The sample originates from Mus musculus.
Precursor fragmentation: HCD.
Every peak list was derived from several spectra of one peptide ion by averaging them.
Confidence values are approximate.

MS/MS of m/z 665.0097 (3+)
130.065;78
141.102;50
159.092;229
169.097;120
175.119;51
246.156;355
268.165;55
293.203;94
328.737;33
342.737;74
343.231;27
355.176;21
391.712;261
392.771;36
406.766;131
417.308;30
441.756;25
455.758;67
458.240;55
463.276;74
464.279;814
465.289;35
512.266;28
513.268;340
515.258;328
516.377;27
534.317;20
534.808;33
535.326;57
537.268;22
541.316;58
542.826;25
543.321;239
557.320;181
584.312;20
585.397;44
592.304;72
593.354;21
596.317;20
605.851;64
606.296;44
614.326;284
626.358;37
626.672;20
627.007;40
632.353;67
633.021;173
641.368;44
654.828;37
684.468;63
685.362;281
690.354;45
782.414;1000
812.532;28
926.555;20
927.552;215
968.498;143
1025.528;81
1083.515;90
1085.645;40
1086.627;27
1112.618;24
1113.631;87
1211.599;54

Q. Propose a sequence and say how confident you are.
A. [iTRAQ4plex]-K[iTRAQ4plex]VS[Phospho]VQDWPAVGPDAR, probability 99%

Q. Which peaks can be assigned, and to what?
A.
y1	175.12
y2	246.16
y4	458.24
y5	515.26
y6	614.33
y7	685.36
y9	968.50
y10	1083.52
b1	417.31
b2	516.38
b5++	455.76
b6	1025.53
b6++	513.27
b7	1211.60
b7++	606.30
b8++	654.83
b9++	690.35
y6-H2O	596.32
b3-H3PO4	585.40
b3-H3PO4++	293.20
b4-H3PO4	684.47
b4-H3PO4++	342.74
b5-H3PO4	812.53
b5-H3PO4++	406.77
b6-H3PO4	927.55
b6-H3PO4++	464.28
b7-H3PO4	1113.63
b7-H3PO4++	557.32
b8-H3PO4++	605.85
b9-H3PO4++	641.37
prec-H3PO4+++	632.35
internal-PA-CO	141.10
internal-PA	169.10
internal-PAV	268.17
internal-WPA	355.18
internal-PAVGPD	537.27
immonium W	159.09

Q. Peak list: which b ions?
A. b1, b2, b5, b6, b7, b8 and b9.

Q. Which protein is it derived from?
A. BMP-2-inducible protein kinase (Bmp2k, Q91Z96), residues 886 to 900.

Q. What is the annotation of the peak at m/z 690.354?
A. m/z 690.354 represents b9++, namely the first 9 residues (KVSVQDWPA), charge 2+.